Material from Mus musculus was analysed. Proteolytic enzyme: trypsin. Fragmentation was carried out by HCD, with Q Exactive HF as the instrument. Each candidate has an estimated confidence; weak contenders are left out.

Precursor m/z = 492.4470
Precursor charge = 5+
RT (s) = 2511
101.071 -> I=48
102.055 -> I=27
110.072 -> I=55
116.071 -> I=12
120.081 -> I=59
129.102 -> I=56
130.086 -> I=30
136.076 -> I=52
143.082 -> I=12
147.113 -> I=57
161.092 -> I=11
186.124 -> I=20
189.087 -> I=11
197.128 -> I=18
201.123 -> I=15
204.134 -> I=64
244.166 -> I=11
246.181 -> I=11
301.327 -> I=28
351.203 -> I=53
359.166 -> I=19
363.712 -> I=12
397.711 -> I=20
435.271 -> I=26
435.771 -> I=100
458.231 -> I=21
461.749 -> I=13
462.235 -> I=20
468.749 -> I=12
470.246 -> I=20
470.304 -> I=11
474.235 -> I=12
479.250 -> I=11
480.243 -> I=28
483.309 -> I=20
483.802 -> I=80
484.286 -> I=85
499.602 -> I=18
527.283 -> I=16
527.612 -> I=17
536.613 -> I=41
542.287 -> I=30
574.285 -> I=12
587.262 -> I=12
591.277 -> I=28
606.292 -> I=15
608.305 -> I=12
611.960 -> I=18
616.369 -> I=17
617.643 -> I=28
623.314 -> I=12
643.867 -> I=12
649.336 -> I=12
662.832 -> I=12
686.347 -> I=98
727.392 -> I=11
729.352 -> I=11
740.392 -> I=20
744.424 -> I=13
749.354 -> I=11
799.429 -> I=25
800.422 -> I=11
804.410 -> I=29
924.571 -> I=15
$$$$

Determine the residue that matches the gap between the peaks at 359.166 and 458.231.
Difference 99.065, in line with valine (V) (residue mass 99.068).

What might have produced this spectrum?
RDSVLDIHGSRATAQQDQEFGK [99%]

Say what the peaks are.
y1	147.113
y2	204.134
y3	351.203
y4	480.243
y5	608.305
b3	359.166
b4	458.231
b6	686.347
b7	799.429
b8²⁺	468.749
b13³⁺	470.246
b14²⁺	740.392
b15²⁺	804.410
b15³⁺	536.613
b17³⁺	617.643
y1-H2O	129.102
y1-NH3	130.086
y2-H2O	186.124
y4-H2O	462.235
y5-NH3	591.277
immonium Q	101.071
immonium E	102.055
immonium H	110.072
immonium F	120.081